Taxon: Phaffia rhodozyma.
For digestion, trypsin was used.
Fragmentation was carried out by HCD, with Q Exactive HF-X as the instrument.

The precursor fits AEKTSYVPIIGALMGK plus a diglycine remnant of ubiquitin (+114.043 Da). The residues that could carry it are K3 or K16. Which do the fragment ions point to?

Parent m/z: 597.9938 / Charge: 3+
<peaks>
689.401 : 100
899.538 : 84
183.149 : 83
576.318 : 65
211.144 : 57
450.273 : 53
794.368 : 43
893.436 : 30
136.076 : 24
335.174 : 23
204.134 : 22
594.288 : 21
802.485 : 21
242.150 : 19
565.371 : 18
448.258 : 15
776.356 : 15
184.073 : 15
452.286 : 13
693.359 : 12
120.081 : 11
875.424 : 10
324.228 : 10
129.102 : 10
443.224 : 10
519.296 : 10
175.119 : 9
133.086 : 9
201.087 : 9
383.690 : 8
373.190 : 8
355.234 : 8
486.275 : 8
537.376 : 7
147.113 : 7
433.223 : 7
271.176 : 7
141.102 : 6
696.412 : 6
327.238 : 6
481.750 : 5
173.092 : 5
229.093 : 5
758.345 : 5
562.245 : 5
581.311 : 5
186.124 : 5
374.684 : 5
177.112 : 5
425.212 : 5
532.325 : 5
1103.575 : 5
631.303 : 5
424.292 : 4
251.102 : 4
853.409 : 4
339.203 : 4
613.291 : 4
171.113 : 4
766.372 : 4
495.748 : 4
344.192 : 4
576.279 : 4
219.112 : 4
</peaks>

K3 bears the modification, and the peptide is AEK[GG]TSYVPIIGALMGK. The ion evidence from y6 at 576.318, y7 at 689.401 and y9 at 899.538 matches a modified K3 and not a modification on K16.

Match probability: 0.99
Assignments:
| m/z | ion |
|---|---|
| 129.102 | y1-H2O |
| 136.076 | Imm-Y |
| 147.113 | y1 |
| 171.113 | internal IG |
| 173.092 | a2 |
| 183.149 | internal PI-CO |
| 186.124 | y2-H2O |
| 201.087 | b2 |
| 204.134 | y2 |
| 211.144 | internal PI |
| 242.150 | internal IGA |
| 251.102 | internal SY |
| 324.228 | internal PII |
| 335.174 | y3 |
| 344.192 | internal K[GG]T |
| 355.234 | internal IIGA |
| 373.190 | internal GALM |
| 425.212 | b3-H2O |
| 443.224 | b3 |
| 448.258 | y4 |
| 450.273 | y9++ |
| 452.286 | internal PIIGA |
| 495.748 | b8++ |
| 519.296 | y5 |
| 565.371 | internal PIIGAL |
| 576.318 | y6 |
| 594.288 | internal K[GG]TSY |
| 613.291 | b5-H2O |
| 631.303 | b5 |
| 689.401 | y7 |
| 766.372 | a6 |
| 776.356 | b6-H2O |
| 794.368 | b6 |
| 802.485 | y8 |
| 875.424 | b7-H2O |
| 893.436 | b7 |
| 899.538 | y9 |
| 1103.575 | b9 |